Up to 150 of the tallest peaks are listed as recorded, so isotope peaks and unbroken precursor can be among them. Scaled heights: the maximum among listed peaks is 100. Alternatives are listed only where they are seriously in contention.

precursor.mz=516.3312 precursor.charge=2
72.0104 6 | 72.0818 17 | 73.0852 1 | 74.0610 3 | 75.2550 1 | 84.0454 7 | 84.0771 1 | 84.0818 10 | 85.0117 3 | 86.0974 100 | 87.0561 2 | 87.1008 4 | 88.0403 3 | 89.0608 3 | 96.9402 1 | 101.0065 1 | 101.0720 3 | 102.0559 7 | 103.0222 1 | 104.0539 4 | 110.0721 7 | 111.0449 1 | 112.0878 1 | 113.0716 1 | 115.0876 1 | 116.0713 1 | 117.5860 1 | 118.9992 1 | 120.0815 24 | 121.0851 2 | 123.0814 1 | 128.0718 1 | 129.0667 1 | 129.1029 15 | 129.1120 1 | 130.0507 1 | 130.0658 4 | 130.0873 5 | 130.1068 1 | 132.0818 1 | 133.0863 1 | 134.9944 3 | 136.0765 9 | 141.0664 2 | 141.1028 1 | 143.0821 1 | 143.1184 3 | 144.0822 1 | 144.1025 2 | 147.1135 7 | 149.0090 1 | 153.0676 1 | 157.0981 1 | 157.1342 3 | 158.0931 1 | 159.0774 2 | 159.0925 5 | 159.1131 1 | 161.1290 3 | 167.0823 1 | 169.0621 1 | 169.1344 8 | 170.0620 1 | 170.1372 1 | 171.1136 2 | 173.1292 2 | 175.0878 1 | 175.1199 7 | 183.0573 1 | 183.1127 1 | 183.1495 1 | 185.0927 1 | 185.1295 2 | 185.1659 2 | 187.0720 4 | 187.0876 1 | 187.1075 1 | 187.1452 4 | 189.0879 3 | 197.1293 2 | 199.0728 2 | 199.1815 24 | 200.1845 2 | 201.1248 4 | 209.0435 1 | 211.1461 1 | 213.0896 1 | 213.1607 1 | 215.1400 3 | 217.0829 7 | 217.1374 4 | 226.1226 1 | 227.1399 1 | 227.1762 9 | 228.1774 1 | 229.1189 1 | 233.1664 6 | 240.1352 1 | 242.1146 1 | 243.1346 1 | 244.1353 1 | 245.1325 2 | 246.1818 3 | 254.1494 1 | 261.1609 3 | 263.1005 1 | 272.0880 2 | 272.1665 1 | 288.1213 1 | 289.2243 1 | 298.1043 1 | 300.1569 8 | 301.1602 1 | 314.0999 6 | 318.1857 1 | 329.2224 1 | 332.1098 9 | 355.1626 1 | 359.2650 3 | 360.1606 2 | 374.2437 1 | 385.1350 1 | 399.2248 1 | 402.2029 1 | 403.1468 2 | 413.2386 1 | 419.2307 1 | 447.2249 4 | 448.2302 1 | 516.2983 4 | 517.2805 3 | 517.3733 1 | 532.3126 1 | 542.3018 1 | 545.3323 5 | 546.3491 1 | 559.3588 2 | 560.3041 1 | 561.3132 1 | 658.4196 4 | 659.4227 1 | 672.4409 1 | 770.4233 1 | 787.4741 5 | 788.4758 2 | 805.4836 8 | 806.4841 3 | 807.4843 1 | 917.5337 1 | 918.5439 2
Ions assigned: 147.11 y1 +K | 246.18 y2 +V | 359.27 y3 +I | 545.33 y5 +GE | 658.42 y6 +L | 805.48 y7 +F | 227.18 b2 +IL | 374.24 b3 +F | 129.10 y1-H2O | 130.09 y1-NH3 | 787.47 y7-H2O | 199.18 a2 | 143.12 internal LG-CO | 159.08 internal GE-CO | 169.06 internal GE-H2O | 171.11 internal LG | 185.17 internal IV-CO | 187.07 internal GE | 213.16 internal IV | 215.14 internal EI-CO | 233.17 internal LF-CO | 243.13 internal EI | 261.16 internal LF | 300.16 internal LGE | 399.22 internal GEIV | 413.24 internal LGEI | 447.22 internal FLGE | 72.08 Imm-V | 84.05 Imm-E-H2O | 84.08 Imm-K-NH3 | 86.10 Imm-L/I | 102.06 Imm-E | 120.08 Imm-F | 73.09 Imm-V 13C | 87.10 Imm-L/I 13C | 121.09 Imm-F 13C | 200.18 a2 13C | 228.18 b2 13C | 301.16 internal LGE 13C | 448.23 internal FLGE 13C | 659.42 y6 13C | 788.48 y7-H2O 13C | 806.48 y7 13C | 807.48 y7 13C2
Top hit: ILFLGEIVK
ID confidence: almost certain
Modifications: none
Elemental formula: C51H86N10O12
Calculated monoisotopic mass: 1030.6427 Da
Error: +5.0 ppm
Intensity explained: 60%
Protein: Bacterioferritin (bfr, Q1Q315)
Protein positions: 63-71
Species: Kuenenia stuttgartiensis
Neutral mass: 1030.648 Da
Order not fixed by the main ion series: G5-E6

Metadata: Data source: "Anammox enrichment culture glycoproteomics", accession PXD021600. Species listed for the study: Candidatus Kuenenia stuttgartensis and Candidatus Brocadia sapporoensis. Sample details: material: enrichment culture biomass. Proteolytic enzyme: trypsin. Instrument and fragmentation method: Q Exactive, HCD.